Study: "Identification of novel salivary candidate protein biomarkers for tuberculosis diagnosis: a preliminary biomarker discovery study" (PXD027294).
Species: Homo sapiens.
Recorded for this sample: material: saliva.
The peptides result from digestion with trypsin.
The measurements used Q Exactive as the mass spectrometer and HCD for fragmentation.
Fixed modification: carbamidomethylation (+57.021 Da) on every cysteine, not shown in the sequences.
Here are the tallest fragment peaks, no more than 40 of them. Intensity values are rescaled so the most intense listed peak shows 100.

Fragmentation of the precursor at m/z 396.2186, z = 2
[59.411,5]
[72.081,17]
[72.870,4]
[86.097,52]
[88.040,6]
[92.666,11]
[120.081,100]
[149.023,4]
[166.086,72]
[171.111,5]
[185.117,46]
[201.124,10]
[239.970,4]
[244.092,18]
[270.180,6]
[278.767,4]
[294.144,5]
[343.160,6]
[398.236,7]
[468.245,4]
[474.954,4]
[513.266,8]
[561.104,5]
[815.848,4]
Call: LGVQDLF (prob. 0.95)
Modifications: none
Calculated monoisotopic mass: 790.4225 Da
Precursor mass error: +0.2 ppm
Share of listed intensity explained: 73%
Bond coverage: 5 of 6
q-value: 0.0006
Protein: Leukocyte elastase inhibitor (SERPINB1, P30740)
Observed mass: 790.423 Da
Peptide ends: one end was not made by the enzyme
Residues whose order the peaks leave open: L1-G2
Fragment matches: 72.081 -> imm V; 86.097 -> imm L/I; 88.040 -> imm D; 120.081 -> imm F; 166.086 -> y1; 171.111 -> b2; 244.092 -> int(QD); 270.180 -> b3; 343.160 -> int(VQD); 398.236 -> b4; 513.266 -> b5